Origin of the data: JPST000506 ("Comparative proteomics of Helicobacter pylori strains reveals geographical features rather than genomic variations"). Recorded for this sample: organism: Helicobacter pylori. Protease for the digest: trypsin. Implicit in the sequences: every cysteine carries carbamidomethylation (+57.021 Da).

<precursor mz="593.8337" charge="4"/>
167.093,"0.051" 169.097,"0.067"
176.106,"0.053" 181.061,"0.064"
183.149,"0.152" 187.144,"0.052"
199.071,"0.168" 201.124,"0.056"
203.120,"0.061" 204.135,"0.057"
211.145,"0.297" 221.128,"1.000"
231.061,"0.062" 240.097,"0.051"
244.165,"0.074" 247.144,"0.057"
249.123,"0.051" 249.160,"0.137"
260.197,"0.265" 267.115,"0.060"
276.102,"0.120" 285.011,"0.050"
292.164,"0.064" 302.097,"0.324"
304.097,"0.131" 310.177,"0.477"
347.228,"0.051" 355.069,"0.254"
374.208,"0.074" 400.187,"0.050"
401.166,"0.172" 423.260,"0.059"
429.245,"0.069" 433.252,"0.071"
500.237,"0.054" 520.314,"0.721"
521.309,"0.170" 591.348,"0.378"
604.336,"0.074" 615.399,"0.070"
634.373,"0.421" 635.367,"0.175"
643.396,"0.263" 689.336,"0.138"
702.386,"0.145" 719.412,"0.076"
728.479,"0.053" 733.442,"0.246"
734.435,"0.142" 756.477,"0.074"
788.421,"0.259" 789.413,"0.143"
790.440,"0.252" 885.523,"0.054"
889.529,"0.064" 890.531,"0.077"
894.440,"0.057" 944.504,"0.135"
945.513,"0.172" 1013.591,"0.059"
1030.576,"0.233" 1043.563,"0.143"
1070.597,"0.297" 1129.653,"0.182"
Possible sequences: {"YLRPLIEQGHVYIAQAPLYK": 0.99}
Molecular formula: C113H174N28O28
Calculated mass: 2371.3052 Da
Mass error: +0.2 ppm
Protein: DNA gyrase subunit B (gyrB, P55992)
Position in protein: 514-533
Species: Helicobacter pylori
Measured neutral mass: 2371.306 Da
Fragment ions:
- 249.16: a2+
- 292.16: y2-H2O+
- 310.18: y2+
- 374.21: internal PLY
- 423.26: y3+
- 433.25: b3+
- 520.31: y4+
- 591.35: y5+
- 604.34: b10++
- 615.40: a5+
- 643.40: b5+
- 702.39: y6-NH3+
- 719.41: y6+
- 728.48: a6+
- 756.48: b6+
- 790.44: y7+
- 885.52: b7+
- 1013.59: b8+
- 1070.60: b9+